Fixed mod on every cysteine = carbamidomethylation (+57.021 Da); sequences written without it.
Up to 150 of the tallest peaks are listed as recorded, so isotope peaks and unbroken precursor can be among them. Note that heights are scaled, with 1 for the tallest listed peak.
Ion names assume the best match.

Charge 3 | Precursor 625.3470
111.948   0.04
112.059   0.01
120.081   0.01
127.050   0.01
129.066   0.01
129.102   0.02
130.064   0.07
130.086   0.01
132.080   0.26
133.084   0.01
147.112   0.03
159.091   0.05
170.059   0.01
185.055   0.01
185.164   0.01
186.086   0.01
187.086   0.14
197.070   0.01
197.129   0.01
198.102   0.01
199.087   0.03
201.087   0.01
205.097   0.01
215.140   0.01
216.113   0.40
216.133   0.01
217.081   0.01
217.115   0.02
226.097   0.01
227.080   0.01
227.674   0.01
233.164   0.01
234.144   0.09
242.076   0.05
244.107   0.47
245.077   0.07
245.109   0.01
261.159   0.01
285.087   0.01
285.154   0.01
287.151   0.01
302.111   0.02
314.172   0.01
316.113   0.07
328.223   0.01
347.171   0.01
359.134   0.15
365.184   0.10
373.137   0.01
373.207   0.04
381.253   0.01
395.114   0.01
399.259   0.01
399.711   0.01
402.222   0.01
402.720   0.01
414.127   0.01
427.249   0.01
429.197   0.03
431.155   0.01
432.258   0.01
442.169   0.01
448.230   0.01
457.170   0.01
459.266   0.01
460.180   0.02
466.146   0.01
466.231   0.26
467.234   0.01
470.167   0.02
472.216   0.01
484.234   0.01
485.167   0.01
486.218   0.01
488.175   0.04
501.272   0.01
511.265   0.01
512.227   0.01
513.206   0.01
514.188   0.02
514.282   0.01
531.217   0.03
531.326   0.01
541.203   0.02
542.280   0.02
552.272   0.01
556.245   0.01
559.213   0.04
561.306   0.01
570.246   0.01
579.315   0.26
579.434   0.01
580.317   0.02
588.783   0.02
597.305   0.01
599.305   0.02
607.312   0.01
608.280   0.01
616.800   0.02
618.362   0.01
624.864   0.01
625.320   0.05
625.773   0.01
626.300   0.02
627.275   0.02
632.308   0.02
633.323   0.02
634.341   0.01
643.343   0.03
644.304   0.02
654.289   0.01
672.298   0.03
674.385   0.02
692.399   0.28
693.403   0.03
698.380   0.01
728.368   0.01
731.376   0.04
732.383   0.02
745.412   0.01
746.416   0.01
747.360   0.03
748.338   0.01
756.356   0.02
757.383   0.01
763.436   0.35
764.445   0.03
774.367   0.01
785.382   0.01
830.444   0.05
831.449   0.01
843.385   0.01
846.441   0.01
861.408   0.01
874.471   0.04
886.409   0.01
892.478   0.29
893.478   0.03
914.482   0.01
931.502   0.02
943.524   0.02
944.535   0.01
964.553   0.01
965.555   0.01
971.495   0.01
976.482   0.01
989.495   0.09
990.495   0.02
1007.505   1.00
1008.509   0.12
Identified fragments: 147.11 [y1 +K] | 373.21 [y3 +PE] | 501.27 [y4 +Q] | 632.31 [y5 +M] | 731.38 [y6 +V] | 830.44 [y7 +V] | 943.52 [y8 +L] | 432.26 [b3 +(carb)-FLK] | 531.33 [b4 +V] | 618.36 [b5 +S] | 402.22 [b7++ +QG] | 931.50 [b8 +Q] | 129.10 [y1-H2O] | 130.09 [y1-NH3] | 484.23 [y4-NH3] | 914.48 [b8-NH3] | 514.28 [b9-NH3++] | 120.08 [F immonium] | 732.38 [y6 isotope] | 831.45 [y7 isotope] | 944.54 [y8 isotope]
Top candidate: (carb)-FLKVSQGQLVVMQPEK
Confidence in the match: 30%
Alternative assignments: FLK(carb)VSQGQLVVMQPEK (confidence 10%)
These differ only in where the modification sits.

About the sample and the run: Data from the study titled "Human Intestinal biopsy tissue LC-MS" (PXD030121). This one is from Homo sapiens. The sample: material: colon biopsy tissue; clinical group: severe ulcerative colitis; treatment: none (no infliximab history). Digest: trypsin. Spectra were acquired by HCD fragmentation; the instrument was Orbitrap Exploris 480.